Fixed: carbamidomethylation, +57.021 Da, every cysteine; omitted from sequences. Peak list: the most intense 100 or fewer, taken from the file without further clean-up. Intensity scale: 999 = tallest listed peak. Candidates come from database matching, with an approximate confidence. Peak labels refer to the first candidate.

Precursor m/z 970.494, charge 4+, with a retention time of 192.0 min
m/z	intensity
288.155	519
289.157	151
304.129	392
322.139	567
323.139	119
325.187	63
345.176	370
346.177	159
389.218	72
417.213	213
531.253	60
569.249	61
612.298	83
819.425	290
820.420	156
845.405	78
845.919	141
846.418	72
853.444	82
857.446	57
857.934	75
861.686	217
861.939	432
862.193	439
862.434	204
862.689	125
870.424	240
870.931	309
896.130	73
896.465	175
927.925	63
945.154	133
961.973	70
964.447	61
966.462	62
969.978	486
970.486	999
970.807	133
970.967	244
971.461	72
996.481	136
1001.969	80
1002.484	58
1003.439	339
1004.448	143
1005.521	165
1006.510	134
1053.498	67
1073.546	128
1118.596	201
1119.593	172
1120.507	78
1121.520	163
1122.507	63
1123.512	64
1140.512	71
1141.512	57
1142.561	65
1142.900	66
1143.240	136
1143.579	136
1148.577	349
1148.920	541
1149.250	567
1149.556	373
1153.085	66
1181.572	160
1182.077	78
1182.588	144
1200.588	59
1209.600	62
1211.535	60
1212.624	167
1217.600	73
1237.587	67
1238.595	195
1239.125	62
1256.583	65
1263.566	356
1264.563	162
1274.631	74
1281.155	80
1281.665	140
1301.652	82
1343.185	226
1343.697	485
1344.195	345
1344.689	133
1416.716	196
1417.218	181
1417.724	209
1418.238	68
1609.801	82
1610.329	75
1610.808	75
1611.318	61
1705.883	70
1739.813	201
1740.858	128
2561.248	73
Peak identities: y8+ = 1003.439; y9+ +H = 1140.512; y14+ = 1739.813; y14++ = 870.424; y15++ +D = 927.925; y16++ +H = 996.481; y19++ +SIL = 1153.085; y20++ +G = 1181.572; y23++ +PLL = 1343.185; y24++ +F = 1416.716; y28++ = 1609.801; y28+++ = 1073.546; y30+++ +PQ = 1148.577; b3+ +GYT = 322.139; b21++ = 1118.596; y9-H2O+ = 1122.507; b3-H2O+ = 304.129; b4-H2O+ = 417.213; int(PNI) = 325.187; int(PQGTEV) = 612.298; b3+ isotope = 323.139; y14++ isotope = 870.931; y8+ isotope = 1004.448; y9-H2O+ isotope = 1123.512; y9+ isotope = 1141.512; y30+++ isotope = 1148.920; y30+++ 2nd isotope = 1149.250; y20++ isotope = 1182.077; y20++ 2nd isotope = 1182.588; y23++ isotope = 1343.697; y23++ 2nd isotope = 1344.195; y23++ 3rd isotope = 1344.689; y24++ isotope = 1417.218; y24++ 2nd isotope = 1417.724; y24++ 3rd isotope = 1418.238
Proposed peptide: GYTLPQGTEVFPLLGSILHDPNIFKHPEEFNPDR picked at isotope +1
Certainty: 0.90
Modifications: none; Chemical formula: C179H265N45O52; Calculated mass: 3876.9475 Da; Cleavages seen: 13 of 33; Protein: Cytochrome P450 2S1 (CYP2S1, Q96SQ9)

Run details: The sample was sourced from Homo sapiens. Experimental condition: material: colon mucosal biopsy (sigmoid colon); clinical group: healthy; treatment: snap frozen; time: 0 min before stabilization; method: label-free nanoLC-MS/MS, Q Exactive Plus, positive HCD. The digest was prepared with trypsin. Fragmentation used: HCD.